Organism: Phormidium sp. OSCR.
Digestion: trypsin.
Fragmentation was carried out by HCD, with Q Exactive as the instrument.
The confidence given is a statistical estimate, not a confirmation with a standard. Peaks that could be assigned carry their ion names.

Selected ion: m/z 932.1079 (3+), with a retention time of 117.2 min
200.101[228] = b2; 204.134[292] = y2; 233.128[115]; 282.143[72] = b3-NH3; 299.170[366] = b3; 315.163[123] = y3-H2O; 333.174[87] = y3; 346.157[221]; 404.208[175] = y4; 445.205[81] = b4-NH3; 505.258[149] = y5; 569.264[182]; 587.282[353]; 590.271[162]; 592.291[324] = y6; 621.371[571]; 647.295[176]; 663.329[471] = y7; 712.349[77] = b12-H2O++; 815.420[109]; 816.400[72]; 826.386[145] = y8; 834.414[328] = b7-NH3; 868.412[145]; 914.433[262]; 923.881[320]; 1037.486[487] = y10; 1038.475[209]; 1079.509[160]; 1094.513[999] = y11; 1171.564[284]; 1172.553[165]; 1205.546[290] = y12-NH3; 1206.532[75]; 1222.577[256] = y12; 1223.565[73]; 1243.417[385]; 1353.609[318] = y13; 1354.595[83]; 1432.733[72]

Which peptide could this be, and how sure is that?
QAVYNKFPYTTQMQGPNYASTAEGK - 99%